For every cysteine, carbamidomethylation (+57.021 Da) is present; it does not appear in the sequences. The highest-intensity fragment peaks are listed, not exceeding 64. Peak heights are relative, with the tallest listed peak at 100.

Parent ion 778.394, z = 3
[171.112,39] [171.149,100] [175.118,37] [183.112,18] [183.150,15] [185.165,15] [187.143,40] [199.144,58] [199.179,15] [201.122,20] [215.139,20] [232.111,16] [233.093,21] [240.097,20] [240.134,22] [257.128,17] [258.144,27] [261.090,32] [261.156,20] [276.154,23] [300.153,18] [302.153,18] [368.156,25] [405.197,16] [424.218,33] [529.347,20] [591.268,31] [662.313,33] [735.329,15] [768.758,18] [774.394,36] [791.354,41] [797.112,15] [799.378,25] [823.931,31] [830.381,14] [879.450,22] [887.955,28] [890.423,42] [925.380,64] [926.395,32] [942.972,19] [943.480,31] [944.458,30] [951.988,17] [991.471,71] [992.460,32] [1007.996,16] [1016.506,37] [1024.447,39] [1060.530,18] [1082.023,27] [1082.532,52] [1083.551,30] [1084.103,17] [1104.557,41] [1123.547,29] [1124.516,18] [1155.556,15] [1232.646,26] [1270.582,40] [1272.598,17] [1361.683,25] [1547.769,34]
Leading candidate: GLMEQQVSVEKLTVEAWEEK
Est. probability: 99%
Lower-ranked matches: -
PTMs: none
Theoretical neutral mass: 2332.1621 Da
Intensity explained: 44%
Bond coverage: 16 of 19
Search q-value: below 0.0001
Organism: Bacillus atrophaeus
Labelled peaks: 276.154: y2 +EK | 405.197: y3 +E | 591.268: y4 +W | 662.313: y5 +A | 791.354: y6 +E | 890.423: y7 +V | 991.471: y8 +T | 1104.557: y9 +L | 1232.646: y10 +K | 1361.683: y11 +E | 1547.769: y13 +SV | 774.394: y13++ | 823.931: y14++ +V | 887.955: y15++ +Q | 951.988: y16++ +Q | 1016.506: y17++ +E | 1082.023: y18++ +M | 171.112: b2 +GL | 302.153: b3 +M | 258.144: y2-H2O | 879.450: y15-NH3++ | 942.972: y16-H2O++ | 943.480: y16-NH3++ | 1007.996: y17-NH3++ | 300.153: int(VEA) | 1082.532: y18++ M+1

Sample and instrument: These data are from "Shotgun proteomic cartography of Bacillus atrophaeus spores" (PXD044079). The sample comes from Bacillus atrophaeus ATCC 9372. Conditions of this sample: strain: ATCC 9372; material: spores; extract: SDS-PAGE single band, trypsin digest. Cleaved with trypsin. Mass spectrometer used: Q Exactive HF.